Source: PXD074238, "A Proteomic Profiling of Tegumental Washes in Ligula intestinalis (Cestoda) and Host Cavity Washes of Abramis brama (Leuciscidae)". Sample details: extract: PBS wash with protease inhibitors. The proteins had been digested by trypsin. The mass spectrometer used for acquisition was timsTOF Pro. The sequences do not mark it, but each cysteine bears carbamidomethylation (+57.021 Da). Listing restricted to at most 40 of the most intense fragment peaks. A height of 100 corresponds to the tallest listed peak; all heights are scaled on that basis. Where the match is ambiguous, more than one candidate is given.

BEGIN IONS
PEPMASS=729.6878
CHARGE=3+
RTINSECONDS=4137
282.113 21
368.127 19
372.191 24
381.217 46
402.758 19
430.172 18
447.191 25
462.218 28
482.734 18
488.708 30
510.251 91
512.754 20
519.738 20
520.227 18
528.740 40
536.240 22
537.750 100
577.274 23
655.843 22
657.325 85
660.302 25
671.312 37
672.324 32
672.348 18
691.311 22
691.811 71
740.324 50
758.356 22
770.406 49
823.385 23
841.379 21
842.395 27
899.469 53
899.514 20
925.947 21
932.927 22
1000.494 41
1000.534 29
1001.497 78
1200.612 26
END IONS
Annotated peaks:
- y3, 381.217
- y4, 510.251
- y5, 657.325
- y6, 770.406
- y8, 1000.494
- y10, 1200.612
- b3, 430.172
- b5, 671.312
- b6, 758.356
- b9^2, 537.750
- y11-H2O^2, 655.843
- b6-H2O, 740.324
- b7-H2O, 841.379
- b9-H2O^2, 528.740
First choice: YHEQLSTQSLTELFESFK, very high
Modifications: none | Precursor error: -5.3 ppm | Cleavages seen: 10 of 17 | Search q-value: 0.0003